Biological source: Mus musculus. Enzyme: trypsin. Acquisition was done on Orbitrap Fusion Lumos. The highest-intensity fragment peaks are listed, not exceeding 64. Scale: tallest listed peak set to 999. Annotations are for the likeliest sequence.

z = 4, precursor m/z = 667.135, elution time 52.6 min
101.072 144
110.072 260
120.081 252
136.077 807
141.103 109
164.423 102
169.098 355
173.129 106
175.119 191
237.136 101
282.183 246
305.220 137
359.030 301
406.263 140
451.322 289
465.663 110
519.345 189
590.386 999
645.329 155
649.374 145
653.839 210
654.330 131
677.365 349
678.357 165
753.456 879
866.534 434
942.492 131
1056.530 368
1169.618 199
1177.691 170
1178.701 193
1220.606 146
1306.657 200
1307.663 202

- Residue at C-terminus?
  Arginine, written R.

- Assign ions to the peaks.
  m/z 101.072: imm. Q
m/z 110.072: imm. H
m/z 136.077: imm. Y
m/z 141.103: internal PA-CO
m/z 169.098: internal PA
m/z 175.119: y1
m/z 237.136: internal VH
m/z 282.183: internal LPA
m/z 406.263: b1
m/z 519.345: b2
m/z 590.386: b3
m/z 645.329: y10-NH3++
m/z 653.839: y10++
m/z 677.365: y5
m/z 753.456: b4
m/z 866.534: b5
m/z 942.492: y7
m/z 1056.530: y8
m/z 1169.618: y9
m/z 1306.657: y10
m/z 1307.663: y10 iso1

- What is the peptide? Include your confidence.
  (+304.21)-TLAYLLPAIVHINHQPYLER
Match probability: 0.99

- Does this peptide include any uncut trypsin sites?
  None present.

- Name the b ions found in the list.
  b1, b2, b3, b4 and b5.